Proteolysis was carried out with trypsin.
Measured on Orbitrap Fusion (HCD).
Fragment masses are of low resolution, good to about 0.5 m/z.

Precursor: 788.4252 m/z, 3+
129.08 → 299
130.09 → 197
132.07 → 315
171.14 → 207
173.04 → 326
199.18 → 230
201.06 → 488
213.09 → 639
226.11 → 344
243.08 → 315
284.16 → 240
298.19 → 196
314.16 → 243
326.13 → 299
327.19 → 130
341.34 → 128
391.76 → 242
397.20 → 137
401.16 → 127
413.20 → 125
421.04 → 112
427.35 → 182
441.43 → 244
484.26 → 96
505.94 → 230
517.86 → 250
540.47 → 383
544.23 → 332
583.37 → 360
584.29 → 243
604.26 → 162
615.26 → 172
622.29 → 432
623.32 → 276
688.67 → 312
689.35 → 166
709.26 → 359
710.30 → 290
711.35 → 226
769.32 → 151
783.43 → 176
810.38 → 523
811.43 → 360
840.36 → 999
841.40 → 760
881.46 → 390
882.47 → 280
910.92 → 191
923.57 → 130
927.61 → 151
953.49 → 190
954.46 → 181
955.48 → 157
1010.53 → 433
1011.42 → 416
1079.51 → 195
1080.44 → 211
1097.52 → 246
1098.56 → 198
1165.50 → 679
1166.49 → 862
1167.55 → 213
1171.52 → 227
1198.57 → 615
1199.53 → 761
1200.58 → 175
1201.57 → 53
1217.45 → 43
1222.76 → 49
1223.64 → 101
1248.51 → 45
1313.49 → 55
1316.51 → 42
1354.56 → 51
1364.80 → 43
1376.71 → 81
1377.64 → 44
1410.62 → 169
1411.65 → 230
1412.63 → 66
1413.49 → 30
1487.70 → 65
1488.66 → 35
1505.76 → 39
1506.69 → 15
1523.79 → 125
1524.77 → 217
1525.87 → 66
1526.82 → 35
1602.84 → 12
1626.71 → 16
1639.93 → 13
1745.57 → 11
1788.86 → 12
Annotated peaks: 132.07 y1 | 544.23 y4 | 615.26 y5 | 840.36 y7 | 953.49 y8 | 1165.50 y10 | 201.06 b2 | 314.16 b3 | 427.35 b4 | 810.38 b7 | 881.46 b8 | 441.43 b8++ | 1010.53 b9 | 505.94 b9++ | 1097.52 b10 | 1198.57 b11 | 1410.62 b13 | 1523.79 b14 | 910.92 b17++ | 1079.51 b10-H2O | 540.47 b10-H2O++ | 1505.76 b14-H2O | 1602.84 b15-H2O | 173.04 a2 | 583.37 y10++ or b5 | 882.47 b8 iso1 | 1098.56 b10 iso1
Peptide: AELLRQVAESTPDIPKAPWEI - confident
Molecular formula: C107H171N27O33 | Explained intensity: 39% | Bond coverage: 13 of 20 | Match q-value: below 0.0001 | Measured neutral mass: 2362.254 Da